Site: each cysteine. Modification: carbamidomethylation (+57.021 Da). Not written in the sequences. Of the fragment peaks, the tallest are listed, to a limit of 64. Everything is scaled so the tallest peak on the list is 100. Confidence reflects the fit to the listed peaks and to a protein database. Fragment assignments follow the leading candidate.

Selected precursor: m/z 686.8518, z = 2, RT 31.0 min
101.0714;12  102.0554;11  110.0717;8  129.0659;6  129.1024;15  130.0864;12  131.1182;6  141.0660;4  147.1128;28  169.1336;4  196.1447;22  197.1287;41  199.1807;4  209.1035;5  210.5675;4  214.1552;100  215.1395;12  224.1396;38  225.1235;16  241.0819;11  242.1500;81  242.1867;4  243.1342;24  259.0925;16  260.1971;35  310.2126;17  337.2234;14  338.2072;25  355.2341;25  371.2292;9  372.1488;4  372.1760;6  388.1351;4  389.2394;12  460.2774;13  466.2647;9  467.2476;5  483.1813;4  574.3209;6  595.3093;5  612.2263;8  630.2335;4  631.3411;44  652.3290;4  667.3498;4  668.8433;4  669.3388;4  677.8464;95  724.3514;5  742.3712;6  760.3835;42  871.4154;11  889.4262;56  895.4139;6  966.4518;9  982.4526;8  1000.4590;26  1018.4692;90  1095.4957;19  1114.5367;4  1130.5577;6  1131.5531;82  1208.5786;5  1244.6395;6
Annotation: y1 +K = 147.1128, y2 +L = 260.1971, y3 +E = 389.2394, y4 +A = 460.2774, y5 +N = 574.3209, y6 +G = 631.3411, y7 +E = 760.3835, y8 +E = 889.4262, y9 +E = 1018.4692, y10 +I = 1131.5531, y11 +L = 1244.6395, b2 +QL = 242.1500, b3 +I = 355.2341, y1-H2O = 129.1024, y1-NH3 = 130.0864, y2-H2O = 242.1867, y3-H2O = 371.2292, y8-H2O = 871.4154, y9-H2O = 1000.4590, y10-NH3 = 1114.5367, b2-H2O = 224.1396, b2-NH3 = 225.1235, b3-H2O = 337.2234, b3-NH3 = 338.2072, b4-H2O = 466.2647, b4-NH3 = 467.2476, b5-H2O = 595.3093, b6-H2O = 724.3514, b8-H2O = 895.4139, b9-H2O = 966.4518, b10-H2O = 1095.4957, b11-H2O = 1208.5786, a1 = 101.0714, a2 = 214.1552, prec-H2O++ = 677.8464, int. IE-CO = 215.1395, int. EE-H2O = 241.0819, int. IE = 243.1342, int. EE = 259.0925, int. EGNA = 372.1488, int. IEE = 372.1760, int. EEE = 388.1351, E immonium = 102.0554
Hits:
  QLIEEEGNAELK [99%]
PTMs: none | Formula: C58H97N15O23 | Calculated mass: 1371.6882 Da | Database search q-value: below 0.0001 | Species: Cupriavidus necator

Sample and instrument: The sample originates from Cupriavidus necator H16. Conditions of this sample: strain: H16 (DSM 428); genome: GCA_000009285.2; material: whole cells; setting: chemostat steady state; medium: minimal medium, ammonium limitation (fructose carbon source); dilution rate: 0.20 per hour. The digest was prepared with trypsin. MS2 spectra: HCD, acquired on Q Exactive HF.